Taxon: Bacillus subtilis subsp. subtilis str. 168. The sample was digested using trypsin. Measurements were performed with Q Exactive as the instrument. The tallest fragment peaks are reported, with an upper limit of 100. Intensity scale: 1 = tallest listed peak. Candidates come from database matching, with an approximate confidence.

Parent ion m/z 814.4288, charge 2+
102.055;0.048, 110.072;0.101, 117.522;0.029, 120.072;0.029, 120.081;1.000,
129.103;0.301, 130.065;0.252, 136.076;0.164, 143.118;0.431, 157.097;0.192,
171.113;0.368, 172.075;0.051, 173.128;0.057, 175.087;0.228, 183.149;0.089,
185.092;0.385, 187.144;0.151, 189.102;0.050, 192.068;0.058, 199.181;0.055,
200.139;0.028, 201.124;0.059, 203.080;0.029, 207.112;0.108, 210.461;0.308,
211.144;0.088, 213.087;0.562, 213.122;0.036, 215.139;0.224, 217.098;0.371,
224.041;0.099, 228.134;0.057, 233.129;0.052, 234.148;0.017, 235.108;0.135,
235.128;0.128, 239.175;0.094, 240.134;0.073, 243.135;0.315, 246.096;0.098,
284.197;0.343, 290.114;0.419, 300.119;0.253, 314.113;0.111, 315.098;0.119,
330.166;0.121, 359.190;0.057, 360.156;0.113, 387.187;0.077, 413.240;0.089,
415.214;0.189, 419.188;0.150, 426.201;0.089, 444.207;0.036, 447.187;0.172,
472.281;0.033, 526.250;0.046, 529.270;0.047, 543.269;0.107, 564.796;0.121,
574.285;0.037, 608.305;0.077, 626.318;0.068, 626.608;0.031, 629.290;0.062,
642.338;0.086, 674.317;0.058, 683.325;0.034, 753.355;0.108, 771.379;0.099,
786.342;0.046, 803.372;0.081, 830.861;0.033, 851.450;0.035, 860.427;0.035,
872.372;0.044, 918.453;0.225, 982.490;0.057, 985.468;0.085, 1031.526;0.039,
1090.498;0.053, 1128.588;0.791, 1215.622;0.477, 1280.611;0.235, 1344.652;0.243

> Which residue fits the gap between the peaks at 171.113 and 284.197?
The observed gap, 113.084, agrees with the residue mass of leucine or isoleucine (L/I), 113.084.

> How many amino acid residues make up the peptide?
Peptide length = 14 residues.

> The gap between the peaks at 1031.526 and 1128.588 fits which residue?
Gap of 97.062 observed, consistent with residue mass 97.053 for proline (P).

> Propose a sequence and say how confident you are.
GIIESPLFEVQHMK
Match probability: 0.99

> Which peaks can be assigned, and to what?
y3 415.214, y4 543.269, y5 642.338, y6 771.379, y7 918.453, y8 1031.526, y9 1128.588, y9++ 564.796, y10 1215.622, y10++ 608.305, y11 1344.652, b2 171.113, b3 284.197, b4 413.240, y1-H2O 129.103, y4-NH3 526.250, a2 143.118, internal IES 330.166, imm E 102.055, imm H 110.072, imm F 120.081

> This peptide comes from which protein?
Probable D-serine dehydratase (dsdA, P54555), residues 74 to 87.

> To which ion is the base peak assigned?
m/z 120.081 represents imm F, namely the immonium ion of phenylalanine.